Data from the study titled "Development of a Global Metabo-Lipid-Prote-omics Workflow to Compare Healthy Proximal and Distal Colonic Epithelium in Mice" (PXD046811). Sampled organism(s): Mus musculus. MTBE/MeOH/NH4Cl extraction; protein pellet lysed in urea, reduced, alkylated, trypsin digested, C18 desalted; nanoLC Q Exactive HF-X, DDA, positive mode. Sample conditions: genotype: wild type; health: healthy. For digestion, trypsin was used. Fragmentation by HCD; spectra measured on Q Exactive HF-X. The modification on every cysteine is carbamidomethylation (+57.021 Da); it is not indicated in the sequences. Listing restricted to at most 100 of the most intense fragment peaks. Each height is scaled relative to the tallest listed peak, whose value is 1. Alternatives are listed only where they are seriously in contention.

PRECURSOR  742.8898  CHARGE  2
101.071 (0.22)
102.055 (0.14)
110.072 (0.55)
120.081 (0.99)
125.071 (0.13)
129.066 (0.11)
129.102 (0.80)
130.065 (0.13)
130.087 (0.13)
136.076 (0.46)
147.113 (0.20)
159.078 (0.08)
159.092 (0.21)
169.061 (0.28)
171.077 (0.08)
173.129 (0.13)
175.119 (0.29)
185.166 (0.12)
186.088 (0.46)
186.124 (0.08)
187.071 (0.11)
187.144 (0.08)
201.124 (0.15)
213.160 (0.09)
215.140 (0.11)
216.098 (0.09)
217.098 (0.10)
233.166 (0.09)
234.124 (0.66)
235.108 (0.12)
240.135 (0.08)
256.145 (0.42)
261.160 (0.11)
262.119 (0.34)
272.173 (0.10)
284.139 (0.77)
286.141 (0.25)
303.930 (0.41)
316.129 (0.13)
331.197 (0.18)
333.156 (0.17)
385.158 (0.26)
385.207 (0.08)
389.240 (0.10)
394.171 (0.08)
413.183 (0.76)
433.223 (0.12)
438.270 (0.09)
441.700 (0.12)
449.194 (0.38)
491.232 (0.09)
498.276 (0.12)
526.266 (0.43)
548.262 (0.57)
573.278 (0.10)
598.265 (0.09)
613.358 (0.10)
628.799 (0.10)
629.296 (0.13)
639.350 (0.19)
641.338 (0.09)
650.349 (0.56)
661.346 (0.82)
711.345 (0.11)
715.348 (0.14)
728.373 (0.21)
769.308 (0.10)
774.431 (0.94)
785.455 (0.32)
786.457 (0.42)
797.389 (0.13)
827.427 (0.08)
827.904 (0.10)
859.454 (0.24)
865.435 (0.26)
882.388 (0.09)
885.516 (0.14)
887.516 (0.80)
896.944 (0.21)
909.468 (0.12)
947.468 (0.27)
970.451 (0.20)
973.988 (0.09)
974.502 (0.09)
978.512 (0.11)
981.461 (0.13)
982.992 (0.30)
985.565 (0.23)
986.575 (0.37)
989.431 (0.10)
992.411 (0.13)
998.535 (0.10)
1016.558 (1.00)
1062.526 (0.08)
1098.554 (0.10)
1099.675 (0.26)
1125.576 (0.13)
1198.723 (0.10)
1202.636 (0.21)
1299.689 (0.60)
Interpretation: GQPWEIILVCNR
Certainty: firm, 99%
Other candidates: none
Mods: only the fixed ones | Elemental formula: C66H105N19O18S | Monoisotopic mass: 1483.7606 Da | Precursor error: +3.0 ppm | Explained intensity: 37% | Bond coverage: 9 of 11 | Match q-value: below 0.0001 | Protein match: Protein-glutamine gamma-glutamyltransferase E (Tgm3, Q08189) | Location: 35-46 | Species: Mus musculus | Measured neutral mass: 1483.765 Da
Assignments: 101.071 [imm Q], 102.055 [imm E], 159.092 [imm W], 169.061 [b2-NH3], 175.119 [y1], 186.088 [b2], 413.183 [int. PWE], 449.194 [y3], 526.266 [int. PWEI], 548.262 [y4], 598.265 [b5], 639.350 [int. PWEII], 641.338 [y10-H2O²⁺], 650.349 [y10²⁺], 661.346 [y5], 711.345 [b6], 774.431 [y6], 887.516 [y7], 1016.558 [y8], 1202.636 [y9], 1299.689 [y10]